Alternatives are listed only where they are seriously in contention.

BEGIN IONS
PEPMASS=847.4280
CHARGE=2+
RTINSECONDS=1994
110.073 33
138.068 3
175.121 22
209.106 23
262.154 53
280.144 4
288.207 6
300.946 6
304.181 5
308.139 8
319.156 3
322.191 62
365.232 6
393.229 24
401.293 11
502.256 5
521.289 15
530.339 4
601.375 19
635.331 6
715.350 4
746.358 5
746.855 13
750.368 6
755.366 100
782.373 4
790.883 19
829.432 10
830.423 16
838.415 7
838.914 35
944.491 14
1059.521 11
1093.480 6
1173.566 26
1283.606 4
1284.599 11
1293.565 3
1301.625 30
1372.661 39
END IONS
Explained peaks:
m/z 175.121: y1 +R
m/z 288.207: y2 +L
m/z 401.293: y3 +L
m/z 530.339: y4 +E
m/z 601.375: y5 +A
m/z 944.491: y8 +NND
m/z 1059.521: y9 +D
m/z 1173.566: y10 +N
m/z 1301.625: y11 +Q
m/z 1372.661: y12 +A
m/z 755.366: y13(2+) +H
m/z 790.883: y14(2+) +A
m/z 322.191: b3 +IAH
m/z 393.229: b4 +A
m/z 521.289: b5 +Q
m/z 635.331: b6 +N
m/z 750.368: b7 +D
m/z 1093.480: b10 +NND
m/z 1293.565: b12 +AE
m/z 1283.606: y11-H2O
m/z 1284.599: y11-NH3
m/z 746.358: y13-H2O(2+)
m/z 746.855: y13-NH3(2+)
m/z 782.373: y14-NH3(2+)
m/z 304.181: b3-H2O
m/z 365.232: a4
m/z 838.415: parent-H2O(2+)
m/z 838.914: parent-NH3(2+)
m/z 209.106: internal AH
m/z 280.144: internal AHA
m/z 110.073: imm. H
Peptide: IAHAQNDNNDAELLR
Estimated probability: 99%
Other contenders: none in contention
Modified residues: none
Backbone bonds with an ion: 12 of 14
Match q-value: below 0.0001
Residues whose order the peaks leave open: N8-D10

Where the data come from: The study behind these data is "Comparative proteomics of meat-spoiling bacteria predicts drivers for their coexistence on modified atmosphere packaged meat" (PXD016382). Sample details: material: bacterial cells; medium: meat simulation medium; time: exponential growth phase. Proteins were proteolysed with trypsin. Mass spectrometer Q Exactive HF-X, fragmentation HCD.